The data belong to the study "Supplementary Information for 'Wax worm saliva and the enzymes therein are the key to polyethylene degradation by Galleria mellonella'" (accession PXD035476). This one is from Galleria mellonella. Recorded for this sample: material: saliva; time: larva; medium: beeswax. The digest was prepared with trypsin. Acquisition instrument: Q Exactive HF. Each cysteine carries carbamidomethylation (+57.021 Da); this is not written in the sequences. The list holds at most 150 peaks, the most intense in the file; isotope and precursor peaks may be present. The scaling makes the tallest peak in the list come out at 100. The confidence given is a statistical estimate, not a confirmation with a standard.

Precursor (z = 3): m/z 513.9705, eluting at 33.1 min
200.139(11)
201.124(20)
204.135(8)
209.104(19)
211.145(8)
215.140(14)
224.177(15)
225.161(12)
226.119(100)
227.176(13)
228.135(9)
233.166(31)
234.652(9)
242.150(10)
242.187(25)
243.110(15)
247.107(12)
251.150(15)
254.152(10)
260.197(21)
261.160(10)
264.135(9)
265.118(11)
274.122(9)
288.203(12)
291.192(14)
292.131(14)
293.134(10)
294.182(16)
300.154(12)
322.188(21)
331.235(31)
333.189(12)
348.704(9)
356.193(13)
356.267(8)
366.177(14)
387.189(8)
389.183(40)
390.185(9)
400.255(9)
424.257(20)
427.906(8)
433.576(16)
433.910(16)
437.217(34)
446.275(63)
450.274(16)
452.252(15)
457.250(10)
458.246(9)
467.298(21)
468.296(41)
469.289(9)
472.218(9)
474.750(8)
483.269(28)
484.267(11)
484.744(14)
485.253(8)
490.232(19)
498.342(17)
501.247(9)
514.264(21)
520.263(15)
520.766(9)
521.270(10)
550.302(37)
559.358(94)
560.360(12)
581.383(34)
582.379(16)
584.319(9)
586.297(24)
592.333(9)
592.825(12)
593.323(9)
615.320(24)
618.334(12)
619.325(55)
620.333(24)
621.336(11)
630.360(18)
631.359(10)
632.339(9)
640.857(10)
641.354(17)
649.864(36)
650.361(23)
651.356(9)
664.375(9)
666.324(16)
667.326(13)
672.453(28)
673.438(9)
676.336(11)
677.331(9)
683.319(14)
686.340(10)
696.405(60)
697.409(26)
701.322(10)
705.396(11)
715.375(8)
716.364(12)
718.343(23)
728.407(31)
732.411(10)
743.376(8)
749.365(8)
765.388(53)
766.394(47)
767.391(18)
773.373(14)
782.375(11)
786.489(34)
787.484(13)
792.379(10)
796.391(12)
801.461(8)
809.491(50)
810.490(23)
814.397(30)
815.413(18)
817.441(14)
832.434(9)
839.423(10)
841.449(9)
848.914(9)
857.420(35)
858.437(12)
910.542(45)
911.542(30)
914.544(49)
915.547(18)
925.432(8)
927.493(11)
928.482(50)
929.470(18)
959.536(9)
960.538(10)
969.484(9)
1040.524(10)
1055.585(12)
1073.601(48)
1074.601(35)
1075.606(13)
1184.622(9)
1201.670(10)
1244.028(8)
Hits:
#1 KLPQYTLDLHAIK (prob. 99%)
PTMs: none
Elemental formula: C72H118N18O19
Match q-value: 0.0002
Observed mass: 1538.890 Da
Fragment annotation:
b2-H2O 224.177
b2-NH3 225.161
y4++ 234.652
b2 242.187
y2 260.197
y5++ 291.192
int LHA 322.188
y3 331.235
y6++ 348.704
int DLH 366.177
int PQY 389.183
int PQY 13C 390.185
y11+++ 433.576
y11+++ 13C 433.910
int DLHA 437.217
b4-NH3 450.274
b4 467.298
y4 468.296
int PQYT 490.232
y5 581.383
y10-H2O++ 592.333
y10-NH3++ 592.825
y10-NH3++ 13C 593.323
b5 630.360
b5 13C 631.359
b11-NH3++ 632.339
b11++ 640.857
y11-NH3++ 641.354
y11++ 649.864
y11++ 13C 650.361
y6 696.405
y6 13C 697.409
int PQYTLD 718.343
y7 809.491
y7 13C 810.490
y8 910.542
y8 13C 911.542
b8 959.536
b8 13C 960.538
b9-NH3 1055.585
y9 1073.601
y9 13C 1074.601
y9 13C2 1075.606
y10-NH3 1184.622
y10 1201.670